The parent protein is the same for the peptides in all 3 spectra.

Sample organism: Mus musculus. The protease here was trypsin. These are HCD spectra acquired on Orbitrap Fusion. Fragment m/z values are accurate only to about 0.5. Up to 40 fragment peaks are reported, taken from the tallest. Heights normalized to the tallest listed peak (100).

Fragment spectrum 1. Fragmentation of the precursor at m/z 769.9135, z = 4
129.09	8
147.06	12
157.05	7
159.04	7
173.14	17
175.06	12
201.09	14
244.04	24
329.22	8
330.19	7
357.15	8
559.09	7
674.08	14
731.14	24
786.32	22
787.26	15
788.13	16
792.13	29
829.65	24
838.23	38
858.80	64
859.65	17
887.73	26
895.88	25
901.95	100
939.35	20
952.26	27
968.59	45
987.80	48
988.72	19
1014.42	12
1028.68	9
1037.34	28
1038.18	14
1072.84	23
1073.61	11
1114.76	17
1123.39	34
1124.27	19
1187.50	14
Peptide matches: {"SSSLESLQTAVAEVTLNGNIPFHRPRPR": "secure"}
Fragment annotation:
129.09	8	?
147.06	12	a2
157.05	7	?
159.04	7	?
173.14	17	?
175.06	12	y1 or b2
201.09	14	?
244.04	24	b3-H2O
329.22	8	?
330.19	7	?
357.15	8	b4-H2O
559.09	7	y14^3
674.08	14	y11^2
731.14	24	y12^2
786.32	22	?
787.26	15	?
788.13	16	?
792.13	29	y21^3
829.65	24	y22^3 or y14-NH3^2
838.23	38	y14^2
858.80	64	y23^3
859.65	17	?
887.73	26	y15^2
895.88	25	?
901.95	100	y24^3
939.35	20	y25^3
952.26	27	y16^2
968.59	45	y26^3 or b27^3
987.80	48	y17^2
988.72	19	?
1014.42	12	?
1028.68	9	?
1037.34	28	y18^2
1038.18	14	?
1072.84	23	y19^2
1073.61	11	?
1114.76	17	?
1123.39	34	y20^2
1124.27	19	?
1187.50	14	y21^2

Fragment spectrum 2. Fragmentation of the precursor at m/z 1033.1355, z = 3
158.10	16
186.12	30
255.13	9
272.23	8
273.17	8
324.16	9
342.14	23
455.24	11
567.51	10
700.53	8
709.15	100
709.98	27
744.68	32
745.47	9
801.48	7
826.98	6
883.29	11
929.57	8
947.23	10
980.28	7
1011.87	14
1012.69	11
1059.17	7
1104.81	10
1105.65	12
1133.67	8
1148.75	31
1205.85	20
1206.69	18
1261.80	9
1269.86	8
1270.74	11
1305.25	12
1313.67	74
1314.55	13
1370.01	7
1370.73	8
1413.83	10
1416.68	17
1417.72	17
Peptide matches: {"NASSISQDSWEQNYAPGEGFQSAKENPR": "secure"}
Fragment annotation:
158.10	16	a2 or y1-NH3
186.12	30	b2
255.13	9	b3-H2O or y2-NH3
272.23	8	y2
273.17	8	b3
324.16	9	?
342.14	23	b4-H2O
455.24	11	b5-H2O
567.51	10	y10^2
700.53	8	?
709.15	100	y13^2
709.98	27	?
744.68	32	y14^2
745.47	9	?
801.48	7	y7
826.98	6	?
883.29	11	y16^2
929.57	8	y8
947.23	10	y17^2
980.28	7	?
1011.87	14	y18^2 or b19^2
1012.69	11	?
1059.17	7	?
1104.81	10	y19^2
1105.65	12	?
1133.67	8	y10
1148.75	31	?
1205.85	20	y21^2
1206.69	18	?
1261.80	9	?
1269.86	8	y22^2
1270.74	11	?
1305.25	12	?
1313.67	74	?
1314.55	13	?
1370.01	7	y24^2
1370.73	8	?
1413.83	10	b26^2
1416.68	17	y13
1417.72	17	y13 M+1

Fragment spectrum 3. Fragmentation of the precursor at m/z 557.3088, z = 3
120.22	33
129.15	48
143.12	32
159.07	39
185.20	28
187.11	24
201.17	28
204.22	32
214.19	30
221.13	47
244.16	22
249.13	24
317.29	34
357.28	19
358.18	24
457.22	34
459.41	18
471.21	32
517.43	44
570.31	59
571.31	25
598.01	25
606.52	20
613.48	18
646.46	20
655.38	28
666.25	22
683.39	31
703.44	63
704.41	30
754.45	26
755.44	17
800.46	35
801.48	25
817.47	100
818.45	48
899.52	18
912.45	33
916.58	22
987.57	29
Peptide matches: {"VNDQLIAVNGESLLGK": "secure"}
Fragment annotation:
120.22	33	?
129.15	48	y1-H2O
143.12	32	?
159.07	39	?
185.20	28	?
187.11	24	y2-NH3
201.17	28	?
204.22	32	y2
214.19	30	b2
221.13	47	?
244.16	22	?
249.13	24	?
317.29	34	y3
357.28	19	?
358.18	24	?
457.22	34	b4
459.41	18	?
471.21	32	?
517.43	44	y5
570.31	59	b5
571.31	25	b5 M+1
598.01	25	?
606.52	20	?
613.48	18	?
646.46	20	y6
655.38	28	a6
666.25	22	?
683.39	31	b6
703.44	63	y7
704.41	30	y7 M+1
754.45	26	b7
755.44	17	?
800.46	35	?
801.48	25	?
817.47	100	y8
818.45	48	y8 M+1
899.52	18	y9-NH3
912.45	33	?
916.58	22	y9
987.57	29	y10

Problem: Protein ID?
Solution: Partitioning defective 3 homolog (Pard3, Q99NH2).

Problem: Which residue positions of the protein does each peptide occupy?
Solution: VNDQLIAVNGESLLGK (638-653), SSSLESLQTAVAEVTLNGNIPFHRPRPR (883-910), NASSISQDSWEQNYAPGEGFQSAKENPR (1225-1252).

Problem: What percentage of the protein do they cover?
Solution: 72 of the 1333 residues, or 5%.